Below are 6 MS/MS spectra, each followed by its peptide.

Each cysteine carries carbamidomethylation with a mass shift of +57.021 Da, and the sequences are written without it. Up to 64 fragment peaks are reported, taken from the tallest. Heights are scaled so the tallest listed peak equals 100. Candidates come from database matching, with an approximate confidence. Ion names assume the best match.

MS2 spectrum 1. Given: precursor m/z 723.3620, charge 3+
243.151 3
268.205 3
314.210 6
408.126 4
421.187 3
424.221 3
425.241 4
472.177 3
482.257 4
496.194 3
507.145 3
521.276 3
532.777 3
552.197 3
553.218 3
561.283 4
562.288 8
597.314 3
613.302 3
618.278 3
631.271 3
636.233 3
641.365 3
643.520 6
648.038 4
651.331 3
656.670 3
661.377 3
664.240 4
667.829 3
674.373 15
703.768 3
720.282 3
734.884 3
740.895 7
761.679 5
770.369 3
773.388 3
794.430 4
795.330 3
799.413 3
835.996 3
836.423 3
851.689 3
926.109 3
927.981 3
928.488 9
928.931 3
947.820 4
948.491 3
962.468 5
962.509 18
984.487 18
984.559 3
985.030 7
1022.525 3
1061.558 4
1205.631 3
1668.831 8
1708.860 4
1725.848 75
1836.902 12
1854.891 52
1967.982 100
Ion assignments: 424.221 = y4 | 561.283 = y5 +H | 674.373 = y6 +I | 962.509 = y8 +CK | 1061.558 = y9 +V | 1668.831 = y14 | 1725.848 = y15 +G | 1854.891 = y16 +E | 1967.982 = y17 +L | 984.487 = y17++ | 314.210 = b3 +SIL | 1836.902 = y16-H2O | 425.241 = b4-H2O | 482.257 = b5-H2O
Proposed peptide: SILEGSDEYLVCKIHYGGK (prob. 90%)
Modifications: only the fixed ones
Backbone bonds with an ion: 9 of 18

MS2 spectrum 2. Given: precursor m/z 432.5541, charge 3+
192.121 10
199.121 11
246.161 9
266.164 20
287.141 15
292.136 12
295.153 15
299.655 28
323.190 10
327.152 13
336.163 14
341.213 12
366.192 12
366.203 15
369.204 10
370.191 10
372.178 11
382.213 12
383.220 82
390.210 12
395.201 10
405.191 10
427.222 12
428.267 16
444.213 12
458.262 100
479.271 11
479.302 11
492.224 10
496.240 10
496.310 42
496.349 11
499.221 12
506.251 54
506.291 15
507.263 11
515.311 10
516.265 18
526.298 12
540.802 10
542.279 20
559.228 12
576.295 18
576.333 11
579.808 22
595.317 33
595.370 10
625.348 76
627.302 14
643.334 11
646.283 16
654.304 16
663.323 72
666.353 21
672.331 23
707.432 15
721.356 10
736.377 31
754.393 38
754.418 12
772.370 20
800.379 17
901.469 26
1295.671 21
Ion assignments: 246.161 = y2 +AR | 383.220 = y3 +H | 496.310 = y4 +I | 625.348 = y5 +E | 754.393 = y6 +E | 901.469 = y7 +F | 579.808 = y9++ +KE | 266.164 = b2 +HK | 542.279 = b4 +EF | 336.163 = b5++ +E | 800.379 = b6 +E | 366.192 = y3-NH3 | 479.271 = y4-NH3 | 736.377 = y6-H2O | 654.304 = b5-NH3 | 772.370 = a6 | 1295.671 = parent | 372.178 = int(EEI)
Proposed peptide: HKEFEEIHAR (prob. 99%)
Modifications: none
Backbone bonds with an ion: 8 of 9

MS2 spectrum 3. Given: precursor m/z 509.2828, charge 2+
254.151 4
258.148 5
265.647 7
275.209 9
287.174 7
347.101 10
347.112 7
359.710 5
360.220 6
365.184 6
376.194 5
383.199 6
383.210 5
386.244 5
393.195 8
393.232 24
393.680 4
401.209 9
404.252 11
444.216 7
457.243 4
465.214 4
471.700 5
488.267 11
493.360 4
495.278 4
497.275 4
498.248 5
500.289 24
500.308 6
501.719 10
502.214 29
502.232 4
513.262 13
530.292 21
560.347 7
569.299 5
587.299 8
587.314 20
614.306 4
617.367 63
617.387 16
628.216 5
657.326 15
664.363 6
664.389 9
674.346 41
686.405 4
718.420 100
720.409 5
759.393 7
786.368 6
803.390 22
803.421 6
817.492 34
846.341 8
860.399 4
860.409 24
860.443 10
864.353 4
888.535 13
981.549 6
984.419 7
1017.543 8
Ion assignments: 275.209 = y2 +KK | 404.252 = y3 +E | 560.347 = y5 +GV | 617.367 = y6 +G | 718.420 = y7 +T | 359.710 = y7++ | 817.492 = y8 +V | 888.535 = y9 +A | 401.209 = b4 | 614.306 = b7 +GGV | 386.244 = y3-H2O | 383.199 = b4-H2O | 500.289 = parent-H2O++ | 258.148 = int(VTG)
Proposed peptide: EAVTGGVEKK (prob. 99%)
Modifications: none
Backbone bonds with an ion: 7 of 9
Protein: Histone H2B.3 (At2g28720, Q9SI96)
Taxon: Arabidopsis thaliana

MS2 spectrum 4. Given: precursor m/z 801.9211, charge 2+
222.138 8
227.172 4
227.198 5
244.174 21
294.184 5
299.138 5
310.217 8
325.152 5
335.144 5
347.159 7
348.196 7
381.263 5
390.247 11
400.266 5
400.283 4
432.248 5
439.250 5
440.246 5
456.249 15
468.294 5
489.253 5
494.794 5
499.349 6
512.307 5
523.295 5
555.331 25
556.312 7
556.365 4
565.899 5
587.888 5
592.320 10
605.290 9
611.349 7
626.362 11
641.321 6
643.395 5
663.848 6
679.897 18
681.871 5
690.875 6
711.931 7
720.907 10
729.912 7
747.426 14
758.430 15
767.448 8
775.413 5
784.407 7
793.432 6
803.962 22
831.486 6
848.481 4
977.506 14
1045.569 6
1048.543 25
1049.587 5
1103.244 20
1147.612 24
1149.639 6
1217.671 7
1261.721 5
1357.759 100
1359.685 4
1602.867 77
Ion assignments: 977.506 = y8 | 489.253 = y8++ | 1048.543 = y9 +A | 1147.612 = y10 +V | 1357.759 = y12 +PL | 729.912 = y13++ +T | 758.430 = y14++ +G | 456.249 = b5 | 555.331 = b6 +V | 626.362 = b7 +A | 1359.685 = b13 | 720.907 = y13-H2O++ | 325.152 = b4-H2O | 793.432 = parent-NH3++ | 310.217 = int(PLV)
Proposed peptide: SGTPLVAEEKFAEPK (prob. 90%)
Modifications: none
Backbone bonds with an ion: 7 of 14

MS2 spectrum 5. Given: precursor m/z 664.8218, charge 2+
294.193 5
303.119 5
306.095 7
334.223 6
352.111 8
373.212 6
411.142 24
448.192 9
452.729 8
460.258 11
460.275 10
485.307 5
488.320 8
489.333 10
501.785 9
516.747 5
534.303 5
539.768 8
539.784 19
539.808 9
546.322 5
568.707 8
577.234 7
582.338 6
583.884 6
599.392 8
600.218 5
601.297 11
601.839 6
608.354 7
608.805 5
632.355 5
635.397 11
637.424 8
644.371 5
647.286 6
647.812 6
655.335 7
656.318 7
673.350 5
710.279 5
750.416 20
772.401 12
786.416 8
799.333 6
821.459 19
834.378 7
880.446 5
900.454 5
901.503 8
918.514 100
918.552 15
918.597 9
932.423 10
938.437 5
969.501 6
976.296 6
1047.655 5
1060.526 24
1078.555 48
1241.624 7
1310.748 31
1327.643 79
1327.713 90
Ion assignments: 488.320 = y4 | 635.397 = y5 +F | 750.416 = y6 +D | 821.459 = y7 +A | 918.514 = y8 +P | 1078.555 = y9 +C | 539.768 = y9++ | 1241.624 = y10 +Y | 411.142 = b3 +SYC | 901.503 = y8-NH3 | 1060.526 = y9-H2O | 656.318 = parent-NH3++
Proposed peptide: SYCPADFNKVK (prob. 99%)
Modifications: only the fixed ones
Backbone bonds with an ion: 7 of 10

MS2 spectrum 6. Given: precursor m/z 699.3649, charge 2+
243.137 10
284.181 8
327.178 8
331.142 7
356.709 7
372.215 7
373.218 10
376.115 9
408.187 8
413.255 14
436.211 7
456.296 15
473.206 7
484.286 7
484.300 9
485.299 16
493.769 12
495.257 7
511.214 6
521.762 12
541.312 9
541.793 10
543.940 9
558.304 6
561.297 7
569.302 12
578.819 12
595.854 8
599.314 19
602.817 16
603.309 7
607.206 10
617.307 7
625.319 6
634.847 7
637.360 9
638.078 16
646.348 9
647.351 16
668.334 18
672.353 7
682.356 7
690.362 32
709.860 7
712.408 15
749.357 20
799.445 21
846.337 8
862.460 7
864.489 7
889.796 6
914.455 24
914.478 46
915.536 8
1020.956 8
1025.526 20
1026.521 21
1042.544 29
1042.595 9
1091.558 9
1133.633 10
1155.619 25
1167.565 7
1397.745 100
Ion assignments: 284.181 = y2 +HK | 484.300 = y4 +SL | 712.408 = y6 +LD | 356.709 = y6++ | 799.445 = y7 +S | 914.478 = y8 +D | 1042.544 = y9 +Q | 521.762 = y9++ | 1155.619 = y10 +L | 634.847 = y11++ +L | 243.137 = b2 +EL | 484.286 = b4 +LQ | 599.314 = b5 +D | 914.455 = b8 +SLD | 569.302 = y10-H2O++ | 668.334 = b6-H2O | 617.307 = b11-H2O++ | 690.362 = parent-H2O++ | 1397.745 = parent
Proposed peptide: ELLQDSLDSLHK (prob. 99%)
Modifications: none
Backbone bonds with an ion: 8 of 11

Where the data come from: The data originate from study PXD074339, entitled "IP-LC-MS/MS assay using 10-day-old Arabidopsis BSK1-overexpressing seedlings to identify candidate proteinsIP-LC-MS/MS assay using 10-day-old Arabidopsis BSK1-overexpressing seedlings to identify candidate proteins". Biological source: Arabidopsis thaliana. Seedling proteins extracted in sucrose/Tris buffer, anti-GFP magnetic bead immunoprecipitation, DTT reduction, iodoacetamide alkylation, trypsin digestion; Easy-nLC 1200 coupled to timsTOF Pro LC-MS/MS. The sample: material: seedlings; time: 10 days; extract: anti-GFP immunoprecipitation. Proteins were cut into peptides with trypsin. Instrument and fragmentation method: timsTOF Pro, CID.